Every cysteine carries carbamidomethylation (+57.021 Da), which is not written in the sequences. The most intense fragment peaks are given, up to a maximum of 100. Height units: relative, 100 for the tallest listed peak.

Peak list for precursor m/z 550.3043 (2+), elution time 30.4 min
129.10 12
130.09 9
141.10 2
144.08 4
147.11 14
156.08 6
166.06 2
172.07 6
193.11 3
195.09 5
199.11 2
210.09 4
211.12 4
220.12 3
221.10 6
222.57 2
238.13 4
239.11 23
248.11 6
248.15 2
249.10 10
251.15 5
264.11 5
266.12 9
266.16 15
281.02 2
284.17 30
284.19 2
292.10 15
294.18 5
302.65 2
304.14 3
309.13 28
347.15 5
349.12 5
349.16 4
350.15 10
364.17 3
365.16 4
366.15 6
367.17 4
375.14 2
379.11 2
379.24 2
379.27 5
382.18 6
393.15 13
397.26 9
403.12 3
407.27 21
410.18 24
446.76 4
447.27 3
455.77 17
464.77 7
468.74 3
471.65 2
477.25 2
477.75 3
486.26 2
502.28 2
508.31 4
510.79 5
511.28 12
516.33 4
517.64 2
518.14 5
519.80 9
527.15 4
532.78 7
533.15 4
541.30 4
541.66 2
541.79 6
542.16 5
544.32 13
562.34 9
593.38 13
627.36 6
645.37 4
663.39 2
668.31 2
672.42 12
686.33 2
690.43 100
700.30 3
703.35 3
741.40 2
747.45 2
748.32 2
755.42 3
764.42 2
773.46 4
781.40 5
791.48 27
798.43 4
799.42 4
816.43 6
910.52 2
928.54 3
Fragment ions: [(147.11, "y1"), (284.17, "y2"), (397.26, "y3"), (593.38, "y5"), (690.43, "y6"), (791.48, "y7"), (928.54, "y8"), (464.77, "y8^2"), (172.07, "b1"), (309.13, "b2"), (410.18, "b3"), (302.65, "b5^2"), (703.35, "b6"), (816.43, "b7"), (477.25, "b8^2"), (129.10, "y1-H2O"), (130.09, "y1-NH3"), (266.16, "y2-H2O"), (379.24, "y3-H2O"), (773.46, "y7-H2O"), (910.52, "y8-H2O"), (455.77, "y8-H2O^2"), (292.10, "b2-NH3"), (393.15, "b3-NH3"), (686.33, "b6-NH3"), (798.43, "b7-H2O"), (468.74, "b8-NH3^2"), (144.08, "a1"), (382.18, "a3"), (541.30, "prec-H2O^2"), (541.79, "prec-NH3^2"), (199.11, "internal TP"), (211.12, "internal HT-CO"), (221.10, "internal HT-H2O"), (239.11, "internal HT"), (251.15, "internal LH"), (294.18, "internal PPV"), (407.27, "internal PPVL"), (447.27, "internal PVLH"), (544.32, "internal PPVLH")]
Putative peptide: [Carbamyl]-QHTPPVLHK
P(correct): 85%
Lower-ranked matches: another sequence or form (confidence 15%)
Modifications: carbamylation on the N-terminus
Matched intensity: 65%
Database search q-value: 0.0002
Source protein: Ataxin-2-like protein (LOC113495904, A0A7E5VQT9)
Location: 494-502
Organism: Trichoplusia ni

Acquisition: organism=Trichoplusia ni. Experimental condition: strain: High Five cells; material: purified recombinant human UBR4/KCMF1/CALM1 complex with copurified insect proteins; extract: HisTrap affinity and size-exclusion purification. Digestion protease: trypsin. Which instrument and fragmentation? Orbitrap Exploris 480 and HCD.